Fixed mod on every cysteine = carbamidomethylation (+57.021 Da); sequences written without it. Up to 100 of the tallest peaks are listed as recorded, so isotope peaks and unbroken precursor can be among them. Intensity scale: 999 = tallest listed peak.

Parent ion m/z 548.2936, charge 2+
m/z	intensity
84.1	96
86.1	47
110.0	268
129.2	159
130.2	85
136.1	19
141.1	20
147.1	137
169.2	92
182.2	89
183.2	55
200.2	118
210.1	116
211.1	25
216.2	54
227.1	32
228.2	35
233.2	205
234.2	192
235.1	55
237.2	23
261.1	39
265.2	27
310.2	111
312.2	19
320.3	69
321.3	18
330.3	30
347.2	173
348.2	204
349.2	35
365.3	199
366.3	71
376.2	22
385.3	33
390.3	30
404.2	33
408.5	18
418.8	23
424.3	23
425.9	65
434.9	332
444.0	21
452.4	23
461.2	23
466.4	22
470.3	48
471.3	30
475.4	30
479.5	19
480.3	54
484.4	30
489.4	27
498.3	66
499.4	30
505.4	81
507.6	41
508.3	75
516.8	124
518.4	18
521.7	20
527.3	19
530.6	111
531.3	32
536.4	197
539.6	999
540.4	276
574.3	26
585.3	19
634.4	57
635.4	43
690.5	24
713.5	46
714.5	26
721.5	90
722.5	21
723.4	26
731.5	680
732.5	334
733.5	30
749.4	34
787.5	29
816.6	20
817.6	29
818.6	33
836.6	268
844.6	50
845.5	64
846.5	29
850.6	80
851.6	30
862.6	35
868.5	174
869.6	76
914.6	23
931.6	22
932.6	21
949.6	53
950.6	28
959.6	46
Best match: QVHPETGISK (secure)
Modified residues: none | Formula: C47H78N14O16 | Theoretical neutral mass: 1094.5720 Da | Share of listed intensity explained: 56% | Order not fixed by the main ion series: Q1-V2
Ion assignments: 147.1 = y1, 234.2 = y2, 404.2 = y4, 505.4 = y5, 634.4 = y6, 731.5 = y7, 868.5 = y8, 434.9 = y8^2, 228.2 = b2, 365.3 = b3, 749.4 = b7, 862.6 = b8, 129.2 = y1-H2O, 216.2 = y2-H2O, 330.3 = y3-NH3, 713.5 = y7-H2O, 210.1 = b2-H2O, 348.2 = b3-NH3, 574.3 = b5-NH3, 845.5 = b8-NH3, 931.6 = b9-H2O, 200.2 = a2, 347.2 = y3 or b3-H2O, 539.6 = precursor-H2O^2, 86.1 = L/I immonium, 110.0 = H immonium, 714.5 = y7-H2O iso1, 732.5 = y7 iso1, 846.5 = b8-NH3 iso1, 869.6 = y8 iso1

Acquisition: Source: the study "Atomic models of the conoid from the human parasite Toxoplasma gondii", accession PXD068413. Sample origin: Toxoplasma gondii. Enzymatic digestion was performed using trypsin. The peptides were measured on Orbitrap Eclipse. Fragment masses are of low resolution, good to about 0.5 m/z.